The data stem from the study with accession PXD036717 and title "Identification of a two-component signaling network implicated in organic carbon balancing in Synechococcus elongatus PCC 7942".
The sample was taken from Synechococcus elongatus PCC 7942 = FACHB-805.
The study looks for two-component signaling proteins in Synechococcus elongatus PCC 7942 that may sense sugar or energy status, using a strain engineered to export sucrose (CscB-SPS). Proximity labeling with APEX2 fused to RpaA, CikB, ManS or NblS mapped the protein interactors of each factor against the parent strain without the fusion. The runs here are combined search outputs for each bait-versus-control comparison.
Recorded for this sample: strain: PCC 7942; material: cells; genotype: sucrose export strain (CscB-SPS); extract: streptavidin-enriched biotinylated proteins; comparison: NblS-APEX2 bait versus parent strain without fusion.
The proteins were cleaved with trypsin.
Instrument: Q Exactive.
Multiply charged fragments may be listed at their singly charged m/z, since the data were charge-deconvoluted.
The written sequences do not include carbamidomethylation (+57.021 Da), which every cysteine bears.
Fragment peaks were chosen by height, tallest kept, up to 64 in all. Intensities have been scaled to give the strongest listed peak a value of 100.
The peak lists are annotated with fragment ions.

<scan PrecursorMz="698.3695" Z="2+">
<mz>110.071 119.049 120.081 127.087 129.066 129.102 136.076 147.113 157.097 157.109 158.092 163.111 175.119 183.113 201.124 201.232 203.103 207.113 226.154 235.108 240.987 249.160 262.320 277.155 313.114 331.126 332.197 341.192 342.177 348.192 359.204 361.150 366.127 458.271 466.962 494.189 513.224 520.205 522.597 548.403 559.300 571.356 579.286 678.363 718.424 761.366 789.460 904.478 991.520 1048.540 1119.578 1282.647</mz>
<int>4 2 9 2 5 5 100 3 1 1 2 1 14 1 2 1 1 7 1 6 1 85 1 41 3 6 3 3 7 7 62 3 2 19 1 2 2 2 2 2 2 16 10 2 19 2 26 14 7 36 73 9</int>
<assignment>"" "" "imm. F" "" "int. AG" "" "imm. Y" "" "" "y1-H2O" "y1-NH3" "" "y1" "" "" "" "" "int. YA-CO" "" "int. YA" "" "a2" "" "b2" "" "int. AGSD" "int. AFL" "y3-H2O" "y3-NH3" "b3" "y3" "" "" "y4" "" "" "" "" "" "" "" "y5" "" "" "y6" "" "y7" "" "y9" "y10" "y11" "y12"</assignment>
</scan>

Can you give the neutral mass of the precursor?
The expression (m/z − 1.00728) × 2 evaluates to 1394.724 Da.

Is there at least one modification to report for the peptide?
No, there is none to report.

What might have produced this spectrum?
1. IYAGSDAFLVPSR | 0.99